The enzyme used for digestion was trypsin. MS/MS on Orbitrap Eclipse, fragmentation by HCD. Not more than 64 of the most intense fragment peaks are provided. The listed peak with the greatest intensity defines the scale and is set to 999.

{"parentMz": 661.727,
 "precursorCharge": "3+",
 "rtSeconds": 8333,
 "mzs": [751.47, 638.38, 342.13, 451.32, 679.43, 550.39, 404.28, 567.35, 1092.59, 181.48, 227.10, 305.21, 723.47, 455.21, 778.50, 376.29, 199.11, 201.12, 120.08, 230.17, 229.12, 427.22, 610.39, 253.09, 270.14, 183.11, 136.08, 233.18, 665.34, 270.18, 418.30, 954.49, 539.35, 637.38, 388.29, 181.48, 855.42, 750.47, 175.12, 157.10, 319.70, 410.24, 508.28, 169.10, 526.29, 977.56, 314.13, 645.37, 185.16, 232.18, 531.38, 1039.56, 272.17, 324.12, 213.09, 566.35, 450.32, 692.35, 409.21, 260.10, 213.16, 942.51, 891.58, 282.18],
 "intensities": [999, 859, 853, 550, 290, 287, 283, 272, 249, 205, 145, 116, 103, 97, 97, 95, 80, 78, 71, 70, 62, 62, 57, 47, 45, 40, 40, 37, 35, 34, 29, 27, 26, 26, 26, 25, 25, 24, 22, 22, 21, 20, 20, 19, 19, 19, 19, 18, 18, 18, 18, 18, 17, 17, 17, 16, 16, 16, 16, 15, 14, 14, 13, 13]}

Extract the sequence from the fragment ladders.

Since the precursor at m/z 661.727 has charge 3+, its neutral mass is 1982.159 Da.

Here is the y series, read from the C-terminus and starting from water plus a proton (19.018):
y1 451.32: +432.30 = K(+304.21)
y2 550.39: +99.07 = V
y3 679.43: +129.04 = E
y4 778.50: +99.07 = V
y5 891.58: +113.08 = L/I
What remains between the final y ion and the whole peptide (MH+)? 1091.59 = a gap, left open

b ions: N-terminus first, starting mass one proton (1.007):
b1 404.28: +403.27 = V with the terminal +304.21
b2 567.35: +163.07 = Y
b3 638.38: +71.03 = A
b4 751.47: +113.09 = L/I
b6 977.56: +226.09 = a mass that would fit E + P
b7 1092.59: +115.03 = D

From these steps alone: [+304.2071]-VYAL[226.09 Da]DLVEVK[+304.2071]. Any L could be I.

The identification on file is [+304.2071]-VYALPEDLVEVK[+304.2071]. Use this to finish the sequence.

226.09: PE, 226.095 by calculation
Calculated mass 1982.159 Da; observed 1982.159 Da.

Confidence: 0.99
Matched peaks: {"y(1)+ +K[+304.2071]": 451.32, "y(2)+ +V": 550.39, "y(3)+ +E": 679.43, "y(4)+ +V": 778.50, "y(5)+ +L": 891.58, "b(1)+ +[+304.2071]-V": 404.28, "b(2)+ +Y": 567.35, "b(3)+ +A": 638.38, "b(4)+ +L": 751.47, "b(6)+ +PE": 977.56, "b(7)+ +D": 1092.59, "a(1)+": 376.29, "a(2)+": 539.35, "a(3)+": 610.39, "a(4)+": 723.47, "internal-LV-CO": 185.16, "internal-PE-CO": 199.11, "internal-DL-CO": 201.12, "internal-LV": 213.16, "internal-PE": 227.10, "internal-DL": 229.12, "internal-ALP": 282.18, "internal-PED-H2O": 324.12, "internal-PED": 342.13, "internal-LPED": 455.21, "immonium Y": 136.08, "intact tag": 305.21}